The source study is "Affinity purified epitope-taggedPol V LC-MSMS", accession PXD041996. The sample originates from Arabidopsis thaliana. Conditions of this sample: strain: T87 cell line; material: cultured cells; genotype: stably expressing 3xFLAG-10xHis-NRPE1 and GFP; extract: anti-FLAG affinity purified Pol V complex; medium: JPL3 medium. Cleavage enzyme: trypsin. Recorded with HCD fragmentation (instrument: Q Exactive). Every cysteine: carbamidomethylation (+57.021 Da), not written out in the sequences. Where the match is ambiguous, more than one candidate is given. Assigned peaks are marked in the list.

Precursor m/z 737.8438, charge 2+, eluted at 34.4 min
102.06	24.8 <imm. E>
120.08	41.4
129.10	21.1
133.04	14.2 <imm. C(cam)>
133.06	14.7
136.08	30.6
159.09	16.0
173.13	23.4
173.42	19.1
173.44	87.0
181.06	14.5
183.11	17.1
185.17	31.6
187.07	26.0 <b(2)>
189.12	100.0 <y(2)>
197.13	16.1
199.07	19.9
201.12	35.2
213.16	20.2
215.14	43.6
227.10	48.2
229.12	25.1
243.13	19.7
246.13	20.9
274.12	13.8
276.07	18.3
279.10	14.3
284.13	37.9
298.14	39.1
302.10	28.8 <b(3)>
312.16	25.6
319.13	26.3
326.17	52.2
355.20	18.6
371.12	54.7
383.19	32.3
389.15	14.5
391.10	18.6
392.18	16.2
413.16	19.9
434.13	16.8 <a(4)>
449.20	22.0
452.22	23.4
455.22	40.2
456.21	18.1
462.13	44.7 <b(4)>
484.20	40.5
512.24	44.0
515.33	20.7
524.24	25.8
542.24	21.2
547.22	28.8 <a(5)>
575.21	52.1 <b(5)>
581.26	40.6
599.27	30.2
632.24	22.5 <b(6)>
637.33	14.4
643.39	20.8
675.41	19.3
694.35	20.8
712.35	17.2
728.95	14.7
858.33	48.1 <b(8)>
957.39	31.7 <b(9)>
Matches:
  ADDCIGPEVESLVA [0.99]
Calculated monoisotopic mass: 1473.6657 Da | Precursor error: +5.0 ppm | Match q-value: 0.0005 | Organism: Arabidopsis thaliana | Observed mass: 1473.673 Da | Peptide ends: one end was not made by the enzyme